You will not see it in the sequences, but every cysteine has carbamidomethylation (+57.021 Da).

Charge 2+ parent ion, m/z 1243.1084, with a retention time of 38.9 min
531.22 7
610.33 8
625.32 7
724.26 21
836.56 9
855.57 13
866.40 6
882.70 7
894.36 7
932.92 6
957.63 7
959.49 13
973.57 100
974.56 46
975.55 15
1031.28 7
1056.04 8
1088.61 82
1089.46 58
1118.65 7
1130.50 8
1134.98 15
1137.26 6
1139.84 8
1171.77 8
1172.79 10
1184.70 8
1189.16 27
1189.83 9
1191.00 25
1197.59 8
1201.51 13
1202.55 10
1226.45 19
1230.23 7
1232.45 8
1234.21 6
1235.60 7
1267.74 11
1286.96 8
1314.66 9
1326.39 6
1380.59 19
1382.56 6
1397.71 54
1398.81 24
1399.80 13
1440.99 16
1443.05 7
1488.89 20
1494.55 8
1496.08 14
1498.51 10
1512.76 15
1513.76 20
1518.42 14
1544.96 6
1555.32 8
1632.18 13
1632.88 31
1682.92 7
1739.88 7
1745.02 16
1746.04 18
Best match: QVDADIVLSDDLIDPEDWGTIR
Posterior probability: 90%
Modifications: none; Formula: C108H169N27O40; Explained intensity: 53%; Observed mass: 2484.202 Da; Order not shown by the fragments: Q1-V7, L8-S9, P15-R22
Peak annotations: 973.57 = y8, 1088.61 = y9, 1201.51 = y10, 1314.66 = y11, 1544.96 = y13, 1745.02 = y15, 1171.77 = b11, 1397.71 = b13, 1512.76 = b14, 1184.70 = y10-NH3, 625.32 = b6-NH3, 724.26 = b7-NH3, 836.56 = b8-H2O, 1267.74 = b12-NH3, 1380.59 = b13-NH3, 1234.21 = precursor-H2O(2+), 974.56 = y8 iso1, 1089.46 = y9 iso1, 1202.55 = y10 iso1, 1398.81 = b13 iso1, 1746.04 = y15 iso1

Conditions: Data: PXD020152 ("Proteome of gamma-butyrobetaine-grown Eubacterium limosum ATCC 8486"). Organism of origin: Eubacterium limosum. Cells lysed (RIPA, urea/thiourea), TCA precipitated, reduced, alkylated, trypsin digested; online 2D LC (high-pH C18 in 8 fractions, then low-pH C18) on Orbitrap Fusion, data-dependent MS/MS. Conditions of this sample: strain: ATCC 8486; genome: CP019962.1; material: cells; treatment: gamma-butyrobetaine as growth substrate; dose: 50 mM; medium: defined anaerobic low salt medium. Digestion: trypsin. Recorded on Orbitrap Fusion. Low-resolution MS/MS; allow 0.5 m/z on fragment masses.